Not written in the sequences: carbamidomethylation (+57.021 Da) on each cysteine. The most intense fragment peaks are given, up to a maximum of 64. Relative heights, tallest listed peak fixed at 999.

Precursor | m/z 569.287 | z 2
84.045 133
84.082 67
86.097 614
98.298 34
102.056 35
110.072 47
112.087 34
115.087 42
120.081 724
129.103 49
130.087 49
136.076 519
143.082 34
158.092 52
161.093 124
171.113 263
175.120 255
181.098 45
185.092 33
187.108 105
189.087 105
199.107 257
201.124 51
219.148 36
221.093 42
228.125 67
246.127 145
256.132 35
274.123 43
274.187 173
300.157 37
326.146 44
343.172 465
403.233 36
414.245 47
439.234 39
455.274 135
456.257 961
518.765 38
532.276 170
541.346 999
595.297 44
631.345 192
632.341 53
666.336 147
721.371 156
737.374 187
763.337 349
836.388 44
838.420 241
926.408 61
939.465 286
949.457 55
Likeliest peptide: TPTTAASFWR
Match probability: 99%
Other candidates: none close
Calculated mass: 1136.5615 Da
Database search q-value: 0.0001
Residues whose order the peaks leave open: S7-W9
Annotation: imm(R-NH3) at 112.087, imm(F) at 120.081, y1-NH3+ at 158.092, a2+ at 171.113, y1+ at 175.120, b2-H2O+ at 181.098, b2+ at 199.107, b3+ at 300.157, y9++ at 518.765, y4+ at 595.297, y5+ at 666.336, y6+ at 737.374, y7+ at 838.420, y8+ at 939.465

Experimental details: The sample is from Caulobacter vibrioides. Proteins were digested with trypsin. Instrument: Q Exactive Plus, HCD.